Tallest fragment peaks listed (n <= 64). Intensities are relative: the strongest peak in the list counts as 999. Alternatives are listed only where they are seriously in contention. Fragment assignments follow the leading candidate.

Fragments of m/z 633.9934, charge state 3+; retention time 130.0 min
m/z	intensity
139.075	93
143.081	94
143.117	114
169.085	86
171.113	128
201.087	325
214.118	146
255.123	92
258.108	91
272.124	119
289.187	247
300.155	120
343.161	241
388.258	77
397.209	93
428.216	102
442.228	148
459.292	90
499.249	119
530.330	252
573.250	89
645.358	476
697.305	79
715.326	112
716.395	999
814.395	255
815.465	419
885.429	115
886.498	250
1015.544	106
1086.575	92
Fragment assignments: 289.187 y(3); 388.258 y(4); 459.292 y(5); 530.330 y(6); 645.358 y(7); 716.395 y(8); 815.465 y(9); 886.498 y(10); 1015.544 y(11); 1086.575 y(12); 143.081 b(2); 214.118 b(3); 343.161 b(4); 442.228 b(5); 715.326 b(8); 814.395 b(9); 885.429 b(10); 143.117 int VA-CO; 171.113 int VA; 201.087 int AE; 258.108 int ADA; 272.124 int AAE; 300.155 int AEV
Matches: {"AAAEVASDVAEAVADAAVAAK": "secure"}
Molecular formula: C80H134N22O31 | Error: -0.1 ppm | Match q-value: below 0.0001 | Source protein: Uncharacterized protein (CHLRE_14g632350v5, A0A2K3CYS9) | Position in protein: 143-163 | Species: Chlamydomonas reinhardtii | Precursor neutral mass: 1898.958 Da

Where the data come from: The sample was taken from Chlamydomonas reinhardtii. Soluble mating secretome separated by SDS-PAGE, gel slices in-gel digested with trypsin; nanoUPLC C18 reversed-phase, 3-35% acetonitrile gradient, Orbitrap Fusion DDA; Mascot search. Recorded for this sample: material: soluble secretome of mating gametes; extract: SDS-PAGE gel slice, tryptic digest. Enzymatic digestion was performed using trypsin. Acquisition instrument: Orbitrap Fusion.